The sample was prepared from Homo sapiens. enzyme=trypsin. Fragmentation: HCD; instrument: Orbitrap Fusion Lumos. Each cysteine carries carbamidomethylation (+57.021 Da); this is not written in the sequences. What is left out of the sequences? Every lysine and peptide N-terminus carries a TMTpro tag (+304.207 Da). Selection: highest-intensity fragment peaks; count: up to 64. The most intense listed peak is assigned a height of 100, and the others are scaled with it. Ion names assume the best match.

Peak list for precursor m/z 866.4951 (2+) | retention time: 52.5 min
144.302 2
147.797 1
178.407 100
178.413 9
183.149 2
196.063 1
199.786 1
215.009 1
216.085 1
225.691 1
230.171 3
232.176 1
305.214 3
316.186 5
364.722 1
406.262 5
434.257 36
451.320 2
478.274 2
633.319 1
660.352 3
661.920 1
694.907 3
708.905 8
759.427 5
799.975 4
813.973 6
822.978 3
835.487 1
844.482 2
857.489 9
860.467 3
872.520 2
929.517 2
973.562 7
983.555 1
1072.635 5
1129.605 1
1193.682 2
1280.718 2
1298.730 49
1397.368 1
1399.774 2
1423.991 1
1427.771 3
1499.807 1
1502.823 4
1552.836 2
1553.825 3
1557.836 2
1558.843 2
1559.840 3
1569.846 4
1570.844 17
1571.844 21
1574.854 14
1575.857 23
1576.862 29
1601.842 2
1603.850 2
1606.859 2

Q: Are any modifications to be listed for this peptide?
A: No, nothing to report.

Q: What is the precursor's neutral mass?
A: Neutral mass = 2 × (m/z − 1.00728) = 1730.976 Da.

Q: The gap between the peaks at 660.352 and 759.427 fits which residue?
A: Observed difference: 99.075. Matching residue: valine (V). Residue mass: 99.068.

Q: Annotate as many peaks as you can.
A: 316.19 [y3], 872.52 [y8], 1072.64 [y10], 1298.73 [y12], 434.26 [b1], 660.35 [b3], 759.43 [b4], 860.47 [b5], 708.91 [b10^2], 813.97 [b12^2], 1280.72 [y12-H2O], 1129.61 [b8-H2O], 1399.77 [b10-NH3], 406.26 [a1], 857.49 [prec-H2O^2], 305.21 [intact tag]

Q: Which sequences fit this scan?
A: EPEVTISSIRPIS (confident)

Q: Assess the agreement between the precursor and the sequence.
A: With a calculated m/z of 866.4942, the error comes to +1.0 ppm.